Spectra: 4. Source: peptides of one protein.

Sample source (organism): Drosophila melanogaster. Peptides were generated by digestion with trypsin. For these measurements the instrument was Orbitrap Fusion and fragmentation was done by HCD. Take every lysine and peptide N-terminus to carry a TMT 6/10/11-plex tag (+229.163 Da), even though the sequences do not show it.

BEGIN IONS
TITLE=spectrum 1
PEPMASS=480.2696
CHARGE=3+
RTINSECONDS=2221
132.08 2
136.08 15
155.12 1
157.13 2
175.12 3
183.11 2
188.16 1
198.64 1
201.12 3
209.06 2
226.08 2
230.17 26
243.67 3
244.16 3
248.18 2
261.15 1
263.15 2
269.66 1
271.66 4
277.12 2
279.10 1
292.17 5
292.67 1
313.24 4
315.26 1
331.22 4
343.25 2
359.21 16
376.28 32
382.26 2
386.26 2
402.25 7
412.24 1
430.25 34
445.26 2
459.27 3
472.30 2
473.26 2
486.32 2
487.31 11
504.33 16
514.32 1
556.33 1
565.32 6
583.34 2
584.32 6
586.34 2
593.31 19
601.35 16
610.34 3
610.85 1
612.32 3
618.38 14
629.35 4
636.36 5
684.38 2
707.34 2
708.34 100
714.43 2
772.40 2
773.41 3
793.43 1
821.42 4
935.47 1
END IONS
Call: EAYDINQK (prob. 99%)
Assignments:
376.28 y1
504.33 y2
618.38 y3
359.21 b1
430.25 b2
593.31 b3
708.34 b4
821.42 b5
935.47 b6
486.32 y2-H2O
487.31 y2-NH3
244.16 y2-NH3(2+)
601.35 y3-NH3
714.43 y4-NH3
412.24 b2-H2O
331.22 a1
402.25 a2
565.32 a3
793.43 a5
279.10 int(YD)
136.08 Y immonium
230.17 cleaved tag

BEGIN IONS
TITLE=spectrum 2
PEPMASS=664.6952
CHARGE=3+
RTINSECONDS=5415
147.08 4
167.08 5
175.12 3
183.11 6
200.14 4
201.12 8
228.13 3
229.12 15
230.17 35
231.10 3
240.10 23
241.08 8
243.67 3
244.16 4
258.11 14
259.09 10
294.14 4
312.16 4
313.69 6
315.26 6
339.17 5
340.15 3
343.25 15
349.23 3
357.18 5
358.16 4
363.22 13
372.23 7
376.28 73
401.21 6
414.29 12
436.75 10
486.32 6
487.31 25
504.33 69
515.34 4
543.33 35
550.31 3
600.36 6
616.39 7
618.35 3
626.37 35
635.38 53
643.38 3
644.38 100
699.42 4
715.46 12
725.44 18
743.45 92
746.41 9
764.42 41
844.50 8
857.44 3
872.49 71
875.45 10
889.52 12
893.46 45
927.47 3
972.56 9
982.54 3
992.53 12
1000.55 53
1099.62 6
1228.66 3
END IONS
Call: IAETVEQVEEMQK (prob. 99%)
Assignments:
376.28 y1
504.33 y2
635.38 y3
764.42 y4
893.46 y5
992.53 y6
343.25 b1
414.29 b2
543.33 b3
644.38 b4
743.45 b5
872.49 b6
1000.55 b7
1099.62 b8
1228.66 b9
486.32 y2-H2O
487.31 y2-NH3
244.16 y2-NH3(2+)
618.35 y3-NH3
746.41 y4-H2O
875.45 y5-H2O
626.37 b4-H2O
725.44 b5-H2O
982.54 b7-H2O
315.26 a1
515.34 a3
616.39 a4
715.46 a5
844.50 a6
972.56 a7
183.11 int(TV-H2O)
200.14 int(QV-CO)
201.12 int(TV)
228.13 int(QV)
229.12 int(VE)
231.10 int(ET)
240.10 int(EQ-H2O)
241.08 int(EE-H2O)
258.11 int(EQ)
259.09 int(EE)
339.17 int(VEQ-H2O)
340.15 int(VEE-H2O)
357.18 int(VEQ)
358.16 int(VEE)
230.17 cleaved tag

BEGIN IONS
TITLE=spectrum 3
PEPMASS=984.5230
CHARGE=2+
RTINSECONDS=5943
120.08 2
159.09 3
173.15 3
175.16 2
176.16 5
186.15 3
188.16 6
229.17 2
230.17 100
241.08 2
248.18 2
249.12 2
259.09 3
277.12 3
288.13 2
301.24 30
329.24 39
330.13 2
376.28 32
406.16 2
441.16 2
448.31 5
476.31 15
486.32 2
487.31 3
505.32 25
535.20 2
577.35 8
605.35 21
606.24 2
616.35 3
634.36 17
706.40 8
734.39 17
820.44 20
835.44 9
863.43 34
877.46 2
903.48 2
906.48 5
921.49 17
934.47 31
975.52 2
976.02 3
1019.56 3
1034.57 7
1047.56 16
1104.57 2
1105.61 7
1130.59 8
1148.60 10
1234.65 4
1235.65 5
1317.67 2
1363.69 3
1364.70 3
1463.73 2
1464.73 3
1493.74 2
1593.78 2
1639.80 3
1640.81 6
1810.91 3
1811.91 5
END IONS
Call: VFEEEALTWEEK (prob. 99%)
Assignments:
376.28 y1
505.32 y2
634.36 y3
820.44 y4
921.49 y5
1034.57 y6
1105.61 y7
1234.65 y8
1363.69 y9
1639.80 y11
329.24 b1
476.31 b2
605.35 b3
734.39 b4
863.43 b5
934.47 b6
1047.56 b7
1148.60 b8
1463.73 b10
487.31 y2-H2O
616.35 y3-H2O
903.48 y5-H2O
1130.59 b8-H2O
301.24 a1
448.31 a2
577.35 a3
706.40 a4
835.44 a5
906.48 a6
1019.56 a7
975.52 prec-H2O(2+)
241.08 int(EE-H2O)
249.12 int(FE-CO)
259.09 int(EE)
277.12 int(FE)
288.13 int(TW)
330.13 int(EEA)
406.16 int(FEE)
535.20 int(FEEE)
120.08 F immonium
159.09 W immonium
230.17 cleaved tag
976.02 prec-H2O(2+) isotope
1235.65 y8 isotope
1364.70 y9 isotope
1464.73 b10 isotope
1640.81 y11 isotope

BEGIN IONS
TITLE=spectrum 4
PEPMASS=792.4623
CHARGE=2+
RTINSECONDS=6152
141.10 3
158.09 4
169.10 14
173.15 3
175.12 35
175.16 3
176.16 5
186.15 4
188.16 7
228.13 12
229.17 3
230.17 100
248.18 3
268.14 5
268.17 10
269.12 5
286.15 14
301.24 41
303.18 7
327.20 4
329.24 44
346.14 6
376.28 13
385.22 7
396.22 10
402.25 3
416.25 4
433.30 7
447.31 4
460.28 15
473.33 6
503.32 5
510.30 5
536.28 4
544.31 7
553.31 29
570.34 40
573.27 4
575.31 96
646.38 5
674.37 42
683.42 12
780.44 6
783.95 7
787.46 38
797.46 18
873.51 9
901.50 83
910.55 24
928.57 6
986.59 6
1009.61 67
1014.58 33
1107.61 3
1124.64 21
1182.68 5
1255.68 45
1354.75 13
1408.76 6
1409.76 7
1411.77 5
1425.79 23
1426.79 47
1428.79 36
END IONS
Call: VMDVLNIPAVQR (prob. 99%)
Assignments:
175.12 y1
303.18 y2
402.25 y3
570.34 y5
683.42 y6
797.46 y7
910.55 y8
1009.61 y9
1124.64 y10
1255.68 y11
329.24 b1
460.28 b2
575.31 b3
674.37 b4
787.46 b5
901.50 b6
1014.58 b7
1182.68 b9
158.09 y1-NH3
286.15 y2-NH3
385.22 y3-NH3
553.31 y5-NH3
780.44 y7-NH3
1107.61 y10-NH3
301.24 a1
646.38 a4
873.51 a6
986.59 a7
783.95 prec-NH3(2+)
141.10 int(PA-CO)
169.10 int(PA)
228.13 int(LN)
268.17 int(PAV)
327.20 int(VLN)
346.14 int(MDV)
396.22 int(NIPA)
230.17 cleaved tag

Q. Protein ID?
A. Dynein heavy chain, cytoplasmic (Dhc64C, P37276).